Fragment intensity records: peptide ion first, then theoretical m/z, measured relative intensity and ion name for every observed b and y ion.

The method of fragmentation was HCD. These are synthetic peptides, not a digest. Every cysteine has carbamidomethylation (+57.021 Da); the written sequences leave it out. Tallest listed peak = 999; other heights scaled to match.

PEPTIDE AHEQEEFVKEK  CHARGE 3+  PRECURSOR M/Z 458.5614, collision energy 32
> 908.47=262 "y7"
> 724.29=448 "b6"
> 650.39=619 "y5"
> 595.25=719 "b5"
> 583.29=217 "y9++"
> 503.32=443 "y4"
> 466.20=413 "b4"
> 404.25=683 "y3"
> 338.15=207 "b3"
> 325.70=299 "y5++"
> 276.16=450 "y2"
> 209.10=999 "b2"
> 147.11=561 "y1"

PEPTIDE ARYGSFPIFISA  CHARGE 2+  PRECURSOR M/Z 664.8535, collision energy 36
> 1152.62=52 "b10"
> 1039.54=801 "b9"
> 892.47=999 "b8"
> 779.38=43 "b7"
> 682.33=669 "b6"
> 535.26=47 "b5"
> 446.74=14 "b8++"
> 390.20=379 "b7++"
> 341.67=43 "b6++"
> 290.17=32 "y3"
> 228.15=31 "b2"
> 177.09=422 "y2"

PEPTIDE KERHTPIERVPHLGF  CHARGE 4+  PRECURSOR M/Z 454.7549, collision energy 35
> 1067.60=15 "y9"
> 991.53=8 "b8"
> 954.52=19 "y8"
> 740.91=316 "b12++"
> 672.38=112 "b11++"
> 669.37=11 "y6"
> 652.35=42 "b5"
> 633.35=22 "y11++"
> 623.85=144 "b10++"
> 582.83=240 "y10++"
> 574.32=121 "b9++"
> 570.30=64 "y5"
> 563.31=99 "y14+++"
> 551.30=178 "b4"
> 550.98=78 "b14+++"
> 531.97=25 "b13+++"
> 520.29=32 "y13+++"
> 496.27=69 "b8++"
> 494.28=401 "b12+++"
> 477.76=18 "y8++"
> 468.26=44 "y12+++"
> 448.59=275 "b11+++"
> 431.75=35 "b7++"
> 422.57=35 "y11+++"
> 416.24=123 "b10+++"
> 414.25=85 "b3"
> 413.24=22 "y7++"
> 388.89=90 "y10+++"
> 383.22=102 "b9+++"
> 375.21=22 "b6++"
> 336.19=86 "y3"
> 335.19=6 "y6++"
> 326.68=206 "b5++"
> 276.16=146 "b4++"
> 258.14=12 "b2"
> 223.11=652 "y2"
> 207.63=7 "b3++"
> 166.09=999 "y1"

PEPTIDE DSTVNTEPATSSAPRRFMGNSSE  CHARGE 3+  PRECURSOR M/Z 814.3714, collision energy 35
> 1163.54=25 "y22++"
> 1120.02=28 "y21++"
> 1069.50=125 "y20++"
> 1019.97=700 "y19++"
> 1003.47=28 "b19++"
> 962.94=310 "y18++"
> 912.42=195 "y17++"
> 847.90=999 "y16++"
> 799.37=37 "y15++"
> 763.85=28 "y14++"
> 713.33=39 "y13++"
> 669.81=22 "y12++"
> 626.30=23 "y11++"
> 403.18=25 "b4"
> 304.11=117 "b3"
> 203.07=51 "b2"
> 148.06=65 "y1"

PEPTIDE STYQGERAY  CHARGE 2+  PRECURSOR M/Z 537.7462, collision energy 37
> 987.45=14 "y8"
> 893.41=5 "b8"
> 886.41=468 "y7"
> 822.37=17 "b7"
> 723.34=676 "y6"
> 595.28=999 "y5"
> 538.26=63 "y4"
> 443.71=8 "y7++"
> 409.22=121 "y3"
> 362.17=10 "y6++"
> 352.15=8 "b3"
> 298.15=3 "y5++"
> 253.12=19 "y2"
> 189.09=142 "b2"
> 182.08=55 "y1"

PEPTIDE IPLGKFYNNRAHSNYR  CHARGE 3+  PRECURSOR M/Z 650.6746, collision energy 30
> 918.97=334 "y15++"
> 870.44=662 "y14++"
> 813.90=999 "y13++"
> 785.39=138 "y12++"
> 747.35=20 "y6"
> 721.34=421 "y11++"
> 706.38=7 "b12++"
> 676.32=16 "y5"
> 656.41=7 "b6"
> 647.81=148 "y10++"
> 602.34=4 "b10++"
> 566.27=35 "y9++"
> 539.26=16 "y4"
> 509.34=16 "b5"
> 509.25=9 "y8++"
> 452.23=6 "y7++"
> 452.23=6 "y3"
> 381.25=18 "b4"
> 338.18=4 "y2"
> 324.23=24 "b3"
> 211.14=206 "b2"
> 175.12=38 "y1"

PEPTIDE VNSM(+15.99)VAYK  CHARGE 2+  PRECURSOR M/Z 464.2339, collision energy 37
> 828.39=312 "y7"
> 714.35=383 "y6"
> 627.32=110 "y5"
> 618.29=47 "b6"
> 547.25=11 "b5"
> 480.28=535 "y4"
> 448.19=222 "b4"
> 381.21=964 "y3"
> 310.18=999 "y2"
> 301.15=63 "b3"
> 214.12=321 "b2"
> 147.11=626 "y1"

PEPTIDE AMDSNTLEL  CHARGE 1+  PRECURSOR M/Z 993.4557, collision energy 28
> 862.36=362 "b8"
> 733.32=539 "b7"
> 620.23=999 "b6"
> 589.32=45 "y5"
> 519.19=290 "b5"
> 475.28=53 "y4"
> 405.14=193 "b4"
> 374.23=49 "y3"
> 318.11=306 "b3"
> 261.14=76 "y2"
> 203.08=135 "b2"